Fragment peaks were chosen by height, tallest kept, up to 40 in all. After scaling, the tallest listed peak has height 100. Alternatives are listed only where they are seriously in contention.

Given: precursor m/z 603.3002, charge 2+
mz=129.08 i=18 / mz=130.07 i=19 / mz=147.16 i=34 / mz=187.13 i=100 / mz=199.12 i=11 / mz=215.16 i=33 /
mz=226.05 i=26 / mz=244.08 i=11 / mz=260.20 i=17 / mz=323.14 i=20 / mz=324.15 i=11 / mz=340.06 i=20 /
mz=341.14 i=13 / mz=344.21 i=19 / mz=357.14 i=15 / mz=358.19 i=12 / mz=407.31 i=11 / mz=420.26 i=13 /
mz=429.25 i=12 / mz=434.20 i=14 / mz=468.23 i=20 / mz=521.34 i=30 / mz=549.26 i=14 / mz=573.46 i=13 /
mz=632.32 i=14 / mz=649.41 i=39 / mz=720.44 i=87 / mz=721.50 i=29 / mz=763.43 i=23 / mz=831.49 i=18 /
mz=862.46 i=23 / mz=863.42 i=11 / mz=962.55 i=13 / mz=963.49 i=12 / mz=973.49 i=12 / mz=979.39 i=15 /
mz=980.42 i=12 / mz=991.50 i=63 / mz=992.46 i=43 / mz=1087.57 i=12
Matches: {"ENNQAQNFLK": "99%"}
Theoretical neutral mass: 1204.5836 Da
Precursor error: +1.8 ppm
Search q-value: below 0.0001
From protein: NAD-dependent epimerase/dehydratase (Nmar_0977, A9A3E1)
Species: Nitrosopumilus maritimus
Fragment annotation: y1-H2O (129.08), y1-NH3 (130.07), y1 (147.16), b2-H2O (226.05), b2 (244.08), y2 (260.20), b3-H2O (340.06), b3 (358.19), y3 (407.31), b4-H2O (468.23), y4 (521.34), y5 (649.41), y6 (720.44), y6 isotope (721.50), y7-NH3 (831.49), y8 (962.55)

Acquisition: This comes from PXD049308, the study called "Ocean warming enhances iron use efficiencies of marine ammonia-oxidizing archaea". Biological source: Nitrosopumilus maritimus SCM1. The sample: strain: SCM1; material: whole cells; medium: trace metal clean medium with 1 mM ammonia. Cleavage enzyme: trypsin. Data acquired on Orbitrap Fusion. Expect fragment mass errors of up to 0.5 m/z.